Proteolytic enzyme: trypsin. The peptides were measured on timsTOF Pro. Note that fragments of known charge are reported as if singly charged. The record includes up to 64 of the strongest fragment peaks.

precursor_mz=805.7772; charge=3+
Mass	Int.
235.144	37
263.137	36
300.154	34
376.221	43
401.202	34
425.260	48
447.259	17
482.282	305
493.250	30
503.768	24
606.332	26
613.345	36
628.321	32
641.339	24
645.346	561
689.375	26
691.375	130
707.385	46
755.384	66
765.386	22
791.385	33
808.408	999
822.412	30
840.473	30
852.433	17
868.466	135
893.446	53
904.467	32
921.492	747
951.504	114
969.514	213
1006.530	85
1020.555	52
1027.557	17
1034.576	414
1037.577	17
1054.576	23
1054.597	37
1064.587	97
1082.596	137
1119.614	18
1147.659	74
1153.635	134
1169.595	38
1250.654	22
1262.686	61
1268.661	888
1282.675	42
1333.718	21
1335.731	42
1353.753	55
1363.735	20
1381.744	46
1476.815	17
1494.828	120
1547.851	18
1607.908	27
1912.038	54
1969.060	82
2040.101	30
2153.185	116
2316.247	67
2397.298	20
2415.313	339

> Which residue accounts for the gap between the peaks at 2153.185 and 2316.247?
The match is tyrosine (Y): gap 163.062, residue mass 163.063.

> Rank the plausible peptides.
VYLAGHNITLADILLYYGLHR (0.99)

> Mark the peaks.
425.260 -> y3, 482.282 -> y4, 645.346 -> y5, 808.408 -> y6, 921.492 -> y7, 1034.576 -> y8, 1147.659 -> y9, 1262.686 -> y10, 1333.718 -> y11, 1547.851 -> y13, 1912.038 -> y16, 1969.060 -> y17, 2040.101 -> y18, 1020.555 -> y18++, 2153.185 -> y19, 2316.247 -> y20, 263.137 -> b2, 376.221 -> b3, 447.259 -> b4, 641.339 -> b6, 755.384 -> b7, 868.466 -> b8, 969.514 -> b9, 1082.596 -> b10, 1153.635 -> b11, 1268.661 -> b12, 1381.744 -> b13, 691.375 -> b13++, 1494.828 -> b14, 1607.908 -> b15, 628.321 -> y5-NH3, 791.385 -> y6-NH3, 904.467 -> y7-NH3, 951.504 -> b9-H2O, 1064.587 -> b10-H2O, 1250.654 -> b12-H2O, 1363.735 -> b13-H2O, 1476.815 -> b14-H2O, 235.144 -> a2, 613.345 -> a6, 840.473 -> a8, 1054.597 -> a10, 1353.753 -> a13, 2415.313 -> p, 300.154 -> internal-LAD, 401.202 -> internal-TLAD

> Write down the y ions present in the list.
y3, y4, y5, y6, y7, y8, y9, y10, y11, y13, y16, y17, y18, y19 and y20.

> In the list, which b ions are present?
b2, b3, b4, b6, b7, b8, b9, b10, b11, b12, b13, b14 and b15.